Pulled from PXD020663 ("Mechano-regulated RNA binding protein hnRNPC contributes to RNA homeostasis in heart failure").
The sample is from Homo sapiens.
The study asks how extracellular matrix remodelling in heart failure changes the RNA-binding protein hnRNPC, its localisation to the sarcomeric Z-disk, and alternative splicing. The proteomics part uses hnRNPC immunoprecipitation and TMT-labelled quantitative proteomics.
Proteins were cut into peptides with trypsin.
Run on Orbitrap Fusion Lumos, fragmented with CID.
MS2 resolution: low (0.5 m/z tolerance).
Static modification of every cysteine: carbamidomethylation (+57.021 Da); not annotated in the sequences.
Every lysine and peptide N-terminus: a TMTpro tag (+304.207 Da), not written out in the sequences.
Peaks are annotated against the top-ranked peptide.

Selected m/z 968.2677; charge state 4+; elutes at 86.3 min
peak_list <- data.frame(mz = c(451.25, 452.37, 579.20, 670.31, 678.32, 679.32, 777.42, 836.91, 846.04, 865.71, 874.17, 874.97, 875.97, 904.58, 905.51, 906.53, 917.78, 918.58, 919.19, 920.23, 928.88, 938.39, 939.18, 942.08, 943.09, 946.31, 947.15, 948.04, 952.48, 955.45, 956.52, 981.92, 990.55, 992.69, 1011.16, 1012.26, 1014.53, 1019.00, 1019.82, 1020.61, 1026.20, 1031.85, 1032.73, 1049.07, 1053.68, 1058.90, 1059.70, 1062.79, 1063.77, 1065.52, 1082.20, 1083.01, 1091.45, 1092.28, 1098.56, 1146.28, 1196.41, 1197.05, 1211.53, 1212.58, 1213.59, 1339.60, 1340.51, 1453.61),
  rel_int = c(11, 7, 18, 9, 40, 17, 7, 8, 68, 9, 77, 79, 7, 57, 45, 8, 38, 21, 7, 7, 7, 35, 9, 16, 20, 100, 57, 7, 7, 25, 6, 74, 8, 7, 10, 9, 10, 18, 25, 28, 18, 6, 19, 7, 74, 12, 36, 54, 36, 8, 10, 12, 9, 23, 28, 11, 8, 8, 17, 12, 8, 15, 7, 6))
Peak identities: y1 = 451.25, y2 = 579.20, y3 = 678.32, y4 = 777.42, y14++ = 874.17, y16++ = 946.31, y18++ = 1031.85, b7 = 1098.56, b8 = 1211.53, b10 = 1339.60, b10++ = 670.31, b14++ = 904.58, b16++ = 990.55, b17++ = 1019.00, b18++ = 1062.79, b19++ = 1091.45, b18-H2O++ = 1053.68, b19-H2O++ = 1082.20, y3 iso1 = 679.32, b8 iso1 = 1212.58, b10 iso1 = 1340.51
Putative peptide: NYTQEASLGALQNLTAGSGPMPTSVAQTVVQK (good)
Chemical formula: C155[13C]14H279N41[15N]4O55S
Precursor error: -1.9 ppm
Intensity explained: 41%
Bond coverage: 12 of 31
Source protein: Plakophilin-2 (PKP2, Q99959)
Protein positions: 696-727
Protein's organism: Homo sapiens
Observed mass: 3869.042 Da